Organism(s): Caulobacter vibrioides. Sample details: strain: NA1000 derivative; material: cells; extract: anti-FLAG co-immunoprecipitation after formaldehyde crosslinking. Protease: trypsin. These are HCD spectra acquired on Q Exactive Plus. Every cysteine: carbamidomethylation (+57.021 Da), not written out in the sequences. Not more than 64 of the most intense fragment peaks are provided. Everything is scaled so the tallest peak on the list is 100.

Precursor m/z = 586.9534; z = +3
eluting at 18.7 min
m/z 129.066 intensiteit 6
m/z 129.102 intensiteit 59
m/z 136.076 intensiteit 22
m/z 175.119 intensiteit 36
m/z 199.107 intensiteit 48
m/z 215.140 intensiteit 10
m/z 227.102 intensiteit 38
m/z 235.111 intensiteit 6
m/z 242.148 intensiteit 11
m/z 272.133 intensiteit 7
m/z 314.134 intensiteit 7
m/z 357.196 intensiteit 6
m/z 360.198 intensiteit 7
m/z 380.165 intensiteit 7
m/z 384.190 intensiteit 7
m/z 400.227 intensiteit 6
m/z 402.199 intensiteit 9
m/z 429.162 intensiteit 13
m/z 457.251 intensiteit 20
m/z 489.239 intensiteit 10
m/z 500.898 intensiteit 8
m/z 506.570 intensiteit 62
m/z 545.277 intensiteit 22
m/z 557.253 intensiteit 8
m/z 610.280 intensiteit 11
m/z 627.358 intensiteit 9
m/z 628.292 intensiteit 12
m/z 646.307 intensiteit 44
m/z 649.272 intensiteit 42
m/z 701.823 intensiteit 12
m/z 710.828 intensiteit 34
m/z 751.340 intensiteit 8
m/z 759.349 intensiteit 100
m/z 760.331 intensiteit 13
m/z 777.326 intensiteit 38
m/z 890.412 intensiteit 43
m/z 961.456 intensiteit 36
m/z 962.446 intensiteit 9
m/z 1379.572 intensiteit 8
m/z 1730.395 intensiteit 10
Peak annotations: 175.119 -> y1 +R; 360.198 -> y3 +AN; 489.239 -> y4 +E; 649.272 -> y5 +C; 777.326 -> y6 +Q; 890.412 -> y7 +I; 961.456 -> y8 +A; 545.277 -> y9++ +K; 646.307 -> y11++ +SD; 710.828 -> y12++ +E; 759.349 -> y13++ +P; 506.570 -> y13+++; 129.066 -> b2 +AG; 242.148 -> b3 +I; 272.133 -> y2-NH3; 380.165 -> y6-H2O++; 701.823 -> y12-H2O++; 199.107 -> internal PE-CO; 227.102 -> internal PE; 314.134 -> internal PES; 402.199 -> internal SDKA; 429.162 -> internal PESD; 557.253 -> internal PESDK; 628.292 -> internal PESDKA
Suggested sequence: AGIPESDKAIQCEANR
Confidence: 0.99
Alternative assignments: -
Chemical formula: C71H119N23O27S
Precursor mass error: +1.0 ppm
Share of listed intensity explained: 76%
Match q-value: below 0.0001
Organism: Caulobacter vibrioides